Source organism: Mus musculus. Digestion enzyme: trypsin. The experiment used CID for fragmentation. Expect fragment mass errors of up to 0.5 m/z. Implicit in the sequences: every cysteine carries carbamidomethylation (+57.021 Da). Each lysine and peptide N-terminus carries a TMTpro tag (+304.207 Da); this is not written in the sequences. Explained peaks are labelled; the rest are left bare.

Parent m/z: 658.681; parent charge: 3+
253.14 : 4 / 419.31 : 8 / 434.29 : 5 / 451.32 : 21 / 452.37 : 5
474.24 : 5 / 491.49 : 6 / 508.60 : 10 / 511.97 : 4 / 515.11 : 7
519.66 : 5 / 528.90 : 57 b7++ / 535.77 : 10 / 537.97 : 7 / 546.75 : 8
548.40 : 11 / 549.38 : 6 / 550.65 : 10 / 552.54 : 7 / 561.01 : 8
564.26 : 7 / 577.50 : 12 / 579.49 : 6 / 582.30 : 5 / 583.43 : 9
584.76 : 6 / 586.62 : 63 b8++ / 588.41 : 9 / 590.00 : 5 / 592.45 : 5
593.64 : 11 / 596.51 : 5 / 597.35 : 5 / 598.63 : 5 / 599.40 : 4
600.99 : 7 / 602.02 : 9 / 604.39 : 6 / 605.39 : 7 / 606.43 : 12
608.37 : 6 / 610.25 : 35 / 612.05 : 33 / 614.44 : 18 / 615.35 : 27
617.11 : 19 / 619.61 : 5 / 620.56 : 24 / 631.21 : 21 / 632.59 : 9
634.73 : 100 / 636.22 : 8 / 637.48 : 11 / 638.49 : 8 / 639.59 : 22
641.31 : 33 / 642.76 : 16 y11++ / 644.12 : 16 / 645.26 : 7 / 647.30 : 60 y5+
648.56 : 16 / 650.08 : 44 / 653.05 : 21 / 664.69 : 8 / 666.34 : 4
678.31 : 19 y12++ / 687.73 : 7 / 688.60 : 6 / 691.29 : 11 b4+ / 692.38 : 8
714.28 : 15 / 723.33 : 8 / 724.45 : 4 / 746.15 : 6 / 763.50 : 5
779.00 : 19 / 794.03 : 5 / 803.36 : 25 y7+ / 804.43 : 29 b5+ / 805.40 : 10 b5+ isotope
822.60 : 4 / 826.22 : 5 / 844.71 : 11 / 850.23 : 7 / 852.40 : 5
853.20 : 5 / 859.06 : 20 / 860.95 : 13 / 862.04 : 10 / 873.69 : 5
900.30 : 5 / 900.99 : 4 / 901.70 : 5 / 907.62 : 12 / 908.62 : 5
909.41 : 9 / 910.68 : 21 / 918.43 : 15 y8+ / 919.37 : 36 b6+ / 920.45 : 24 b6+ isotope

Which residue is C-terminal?
It is arginine (R).

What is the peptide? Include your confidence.
  SVEALDHDGVVEMIR - confident

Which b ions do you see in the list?
b4, b5, b6, b7 and b8.